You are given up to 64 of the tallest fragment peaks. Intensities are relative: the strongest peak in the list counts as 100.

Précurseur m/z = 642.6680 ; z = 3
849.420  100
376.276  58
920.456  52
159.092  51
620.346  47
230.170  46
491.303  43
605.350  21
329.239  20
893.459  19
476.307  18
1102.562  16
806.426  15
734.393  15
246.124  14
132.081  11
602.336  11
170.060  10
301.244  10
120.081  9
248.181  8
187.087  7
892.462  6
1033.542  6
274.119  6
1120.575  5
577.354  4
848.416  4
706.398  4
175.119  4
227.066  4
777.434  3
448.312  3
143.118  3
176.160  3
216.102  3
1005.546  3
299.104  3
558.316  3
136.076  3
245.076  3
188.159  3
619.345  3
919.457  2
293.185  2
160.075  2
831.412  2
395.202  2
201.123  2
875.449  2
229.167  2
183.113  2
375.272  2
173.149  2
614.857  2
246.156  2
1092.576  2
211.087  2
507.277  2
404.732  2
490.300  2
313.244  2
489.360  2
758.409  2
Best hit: (+229.16)-VFEEDALSWEDK(+229.16)
Estimated confidence: 99%
Runners-up: nothing close
PTMs: a TMT 6/10/11-plex tag on the N-terminus and a TMT 6/10/11-plex tag on K12
Formula: C82[13C]8H134N16[15N]2O28
Bonds covered: 11 of 11
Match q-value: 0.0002
From protein: Cytoplasmic dynein 1 heavy chain 1 (DYNC1H1, Q14204)
Observed mass: 1924.982 Da
Residues whose order the peaks leave open: none
Peak assignments: [(849.420, "b5+"), (376.276, "y1+"), (920.456, "b6+"), (159.092, "Imm-W"), (620.346, "y3+"), (230.170, "intact tag"), (491.303, "y2+"), (605.350, "b3+"), (329.239, "b1+"), (893.459, "y5+"), (476.307, "b2+"), (1102.562, "b8-H2O+"), (806.426, "y4+"), (734.393, "b4+"), (246.124, "internal SW-CO"), (602.336, "y3-H2O+"), (301.244, "a1+"), (120.081, "Imm-F"), (892.462, "a6+"), (1033.542, "b7+"), (274.119, "internal SW"), (1120.575, "b8+"), (577.354, "a3+"), (706.398, "a4+"), (227.066, "internal ED-H2O"), (448.312, "a2+"), (1005.546, "a7+"), (245.076, "internal ED"), (831.412, "b5-H2O+"), (395.202, "y4-NH3++"), (201.123, "internal LS"), (875.449, "y5-H2O+"), (183.113, "internal LS-H2O"), (246.156, "y2++"), (1092.576, "a8+")]

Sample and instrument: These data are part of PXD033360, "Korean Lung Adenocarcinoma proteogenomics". Source species: Homo sapiens. Recorded for this sample: material: lung tissue; clinical group: never-smoker lung adenocarcinoma without EGFR or ALK alteration; extract: tryptic peptides, high-pH reversed-phase fraction, global proteome; fraction: 3. Digestion protease: trypsin. MS instrument: Q Exactive | fragmentation: HCD.